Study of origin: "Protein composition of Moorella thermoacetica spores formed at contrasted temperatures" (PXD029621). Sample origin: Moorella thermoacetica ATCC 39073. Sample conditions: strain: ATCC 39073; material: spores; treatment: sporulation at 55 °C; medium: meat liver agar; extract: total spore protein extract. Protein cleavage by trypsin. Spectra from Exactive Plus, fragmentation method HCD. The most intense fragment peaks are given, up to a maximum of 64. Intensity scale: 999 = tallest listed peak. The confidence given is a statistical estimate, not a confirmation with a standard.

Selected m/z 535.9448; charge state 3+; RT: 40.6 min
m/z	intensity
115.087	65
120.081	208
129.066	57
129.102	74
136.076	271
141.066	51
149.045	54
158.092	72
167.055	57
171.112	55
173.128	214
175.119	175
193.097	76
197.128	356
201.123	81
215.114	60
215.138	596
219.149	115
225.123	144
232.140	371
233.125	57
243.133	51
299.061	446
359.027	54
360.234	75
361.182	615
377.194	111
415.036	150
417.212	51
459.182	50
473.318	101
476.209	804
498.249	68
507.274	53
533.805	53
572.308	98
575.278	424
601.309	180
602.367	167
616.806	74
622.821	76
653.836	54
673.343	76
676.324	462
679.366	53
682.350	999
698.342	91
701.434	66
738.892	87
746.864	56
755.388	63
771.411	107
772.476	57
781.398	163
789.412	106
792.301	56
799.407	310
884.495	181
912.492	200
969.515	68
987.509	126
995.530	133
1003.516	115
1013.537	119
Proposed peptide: ELGYRPTLTVDEGR
Conf.: 99%
PTMs: none; Explained intensity: 65%; Backbone bonds with an ion: 12 of 13; Protein match: NAD-dependent epimerase/dehydratase (Moth_1589, Q2RI44); Location: 279-292; Protein's organism: Moorella thermoacetica; Residues the ladder does not order: P6-T7
Annotated peaks:
Imm-Y	136.076
y_1-NH3+	158.092
internal LG	171.112
internal TV-CO	173.128
y_1+	175.119
internal TV	201.123
y_2-NH3+	215.114
a_2+	215.138
b_2-H2O+	225.123
y_2+	232.140
b_2+	243.133
y_3+	361.182
internal GYR	377.194
y_4-NH3+	459.182
y_4+	476.209
b_9-H2O++	507.274
y_10++	572.308
y_5+	575.278
b_5-H2O+	601.309
y_11++	653.836
y_12-H2O++	673.343
y_6+	676.324
y_12++	682.350
y_13++	738.892
y_7+	789.412
b_7-H2O+	799.407
b_8-H2O+	912.492
y_9+	987.509
b_9-H2O+	1013.537